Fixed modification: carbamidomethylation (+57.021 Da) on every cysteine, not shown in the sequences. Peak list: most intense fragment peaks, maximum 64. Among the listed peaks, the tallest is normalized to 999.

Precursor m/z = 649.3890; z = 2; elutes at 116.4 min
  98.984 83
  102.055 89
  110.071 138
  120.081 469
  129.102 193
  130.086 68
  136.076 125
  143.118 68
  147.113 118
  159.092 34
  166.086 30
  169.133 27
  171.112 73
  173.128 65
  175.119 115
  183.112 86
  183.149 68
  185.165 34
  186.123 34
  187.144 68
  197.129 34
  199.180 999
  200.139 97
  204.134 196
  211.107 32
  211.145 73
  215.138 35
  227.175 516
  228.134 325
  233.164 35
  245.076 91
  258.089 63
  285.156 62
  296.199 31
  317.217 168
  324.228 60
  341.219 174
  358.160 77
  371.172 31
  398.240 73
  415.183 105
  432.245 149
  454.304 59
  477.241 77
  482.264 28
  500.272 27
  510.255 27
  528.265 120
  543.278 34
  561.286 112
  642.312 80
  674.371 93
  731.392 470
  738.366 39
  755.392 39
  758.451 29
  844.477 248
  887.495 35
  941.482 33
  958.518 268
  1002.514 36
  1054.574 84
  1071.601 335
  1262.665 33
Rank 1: IILNLGLEDIGK
Posterior probability: 0.99
Molecular formula: C59H104N14O18; Calculated monoisotopic mass: 1296.7653 Da; Precursor error: -1.4 ppm; Explained intensity: 70%; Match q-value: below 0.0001; Precursor neutral mass: 1296.763 Da
Annotation:
- immonium E, 102.06
- y1-H2O, 129.10
- y1-NH3, 130.09
- int LG-CO, 143.12
- y1, 147.11
- int LG, 171.11
- y2-H2O, 186.12
- a2, 199.18
- int LN-CO, 200.14
- y2, 204.13
- b2, 227.18
- int LN, 228.13
- int ED, 245.08
- int NLG, 285.16
- y3, 317.22
- int ILN, 341.22
- int LED, 358.16
- int LNLG, 398.24
- int GLED, 415.18
- y4, 432.25
- b4, 454.30
- y5-H2O, 543.28
- y5, 561.29
- y6, 674.37
- y7, 731.39
- y8, 844.48
- y9, 958.52
- y10-NH3, 1054.57
- y10, 1071.60

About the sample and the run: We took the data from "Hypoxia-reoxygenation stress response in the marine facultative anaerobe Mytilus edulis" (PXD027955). The biological material was derived from Mytilus edulis. The proteins underwent trypsin digestion. Mass spectrometer used: Q Exactive.